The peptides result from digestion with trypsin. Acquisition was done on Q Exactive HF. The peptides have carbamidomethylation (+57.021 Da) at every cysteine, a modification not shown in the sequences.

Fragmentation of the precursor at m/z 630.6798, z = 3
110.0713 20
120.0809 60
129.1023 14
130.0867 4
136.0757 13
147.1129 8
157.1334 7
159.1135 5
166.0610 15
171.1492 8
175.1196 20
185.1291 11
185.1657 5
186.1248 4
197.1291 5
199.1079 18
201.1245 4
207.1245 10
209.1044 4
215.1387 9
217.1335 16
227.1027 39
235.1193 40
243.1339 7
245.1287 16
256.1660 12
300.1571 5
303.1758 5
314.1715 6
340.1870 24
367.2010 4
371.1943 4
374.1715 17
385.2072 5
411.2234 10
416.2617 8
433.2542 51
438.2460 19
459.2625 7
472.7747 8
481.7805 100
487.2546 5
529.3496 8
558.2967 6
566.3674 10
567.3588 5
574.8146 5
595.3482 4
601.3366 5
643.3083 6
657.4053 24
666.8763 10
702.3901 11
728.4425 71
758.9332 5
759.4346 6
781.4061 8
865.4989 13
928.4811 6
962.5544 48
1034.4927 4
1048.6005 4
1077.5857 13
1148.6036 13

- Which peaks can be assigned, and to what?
  175.12 -> y1 +R | 303.18 -> y2 +Q | 416.26 -> y3 +L | 529.35 -> y4 +L | 657.41 -> y5 +Q | 728.44 -> y6 +A | 865.50 -> y7 +H | 433.25 -> y7²⁺ | 962.55 -> y8 +P | 481.78 -> y8²⁺ | 1077.59 -> y9 +D | 1148.60 -> y10 +A | 574.81 -> y10²⁺ | 666.88 -> y12²⁺ +AL | 702.39 -> y13²⁺ +A | 758.93 -> y14²⁺ +L | 245.13 -> b2 +FP | 374.17 -> b3 +E | 487.25 -> b4 +L | 558.30 -> b5 +A | 928.48 -> b9 | 217.13 -> a2 | 459.26 -> a4 | 157.13 -> int. LA-CO | 185.13 -> int. LA | 199.11 -> int. PE-CO | 207.12 -> int. PH-CO | 209.10 -> int. HA | 215.14 -> int. EL-CO | 227.10 -> int. PE | 235.12 -> int. PH | 243.13 -> int. EL | 256.17 -> int. LAA | 300.16 -> int. LAD | 314.17 -> int. ELA | 340.19 -> int. PEL | 371.19 -> int. ALAD | 385.21 -> int. ELAA | 411.22 -> int. PELA | 595.35 -> int. PELAAL | 110.07 -> imm. H | 120.08 -> imm. F | 759.43 -> y14²⁺ isotope

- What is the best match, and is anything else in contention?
  1) FPELAALADPHAQLLQR | 99%

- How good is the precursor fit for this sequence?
  Calc. m/z 630.6793, error +0.9 ppm.

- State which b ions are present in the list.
  b2, b3, b4, b5 and b9.

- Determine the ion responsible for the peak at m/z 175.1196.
  m/z 175.1196 = y1; the last residue (R), charge 1+.

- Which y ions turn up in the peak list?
  y1, y2, y3, y4, y5, y6, y7, y8, y9, y10, y12, y13 and y14.